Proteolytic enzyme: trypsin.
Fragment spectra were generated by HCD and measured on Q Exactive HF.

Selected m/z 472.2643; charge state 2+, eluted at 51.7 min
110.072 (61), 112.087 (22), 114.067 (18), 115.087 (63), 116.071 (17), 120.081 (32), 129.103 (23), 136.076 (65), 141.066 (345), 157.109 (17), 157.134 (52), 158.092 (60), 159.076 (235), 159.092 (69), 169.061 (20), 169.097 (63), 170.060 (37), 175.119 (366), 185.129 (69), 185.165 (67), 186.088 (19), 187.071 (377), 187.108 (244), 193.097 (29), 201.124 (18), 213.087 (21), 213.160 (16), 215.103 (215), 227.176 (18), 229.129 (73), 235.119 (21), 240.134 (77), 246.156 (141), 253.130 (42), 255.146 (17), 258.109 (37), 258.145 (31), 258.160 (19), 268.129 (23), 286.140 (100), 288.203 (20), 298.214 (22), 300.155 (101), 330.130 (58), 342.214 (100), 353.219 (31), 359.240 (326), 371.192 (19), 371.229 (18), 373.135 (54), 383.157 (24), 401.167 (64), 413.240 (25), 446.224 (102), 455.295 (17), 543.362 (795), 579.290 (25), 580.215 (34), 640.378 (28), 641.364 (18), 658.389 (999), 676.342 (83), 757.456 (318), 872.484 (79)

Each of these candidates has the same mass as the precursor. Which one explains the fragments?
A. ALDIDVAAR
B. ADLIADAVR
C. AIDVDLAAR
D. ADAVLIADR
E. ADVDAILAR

The answer is E.

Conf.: 0.99
Fragment matches: 112.09 (imm R-NH3); 157.11 (y1-H2O); 157.13 (internal AI-CO); 158.09 (y1-NH3); 159.08 (a2); 169.06 (b2-H2O); 175.12 (y1); 185.13 (internal AI); 187.07 (b2); 187.11 (internal DV-CO); 215.10 (internal DV); 227.18 (internal IL); 229.13 (y2-NH3); 246.16 (y2); 258.15 (a3); 268.13 (b3-H2O); 286.14 (b3); 298.21 (internal AIL); 300.16 (internal DAI); 330.13 (internal DVD); 342.21 (y3-NH3); 359.24 (y3); 383.16 (b4-H2O); 401.17 (b4); 413.24 (internal DAIL); 455.30 (y4-NH3); 543.36 (y5); 640.38 (y6-H2O); 641.36 (y6-NH3); 658.39 (y6); 757.46 (y7); 872.48 (y8)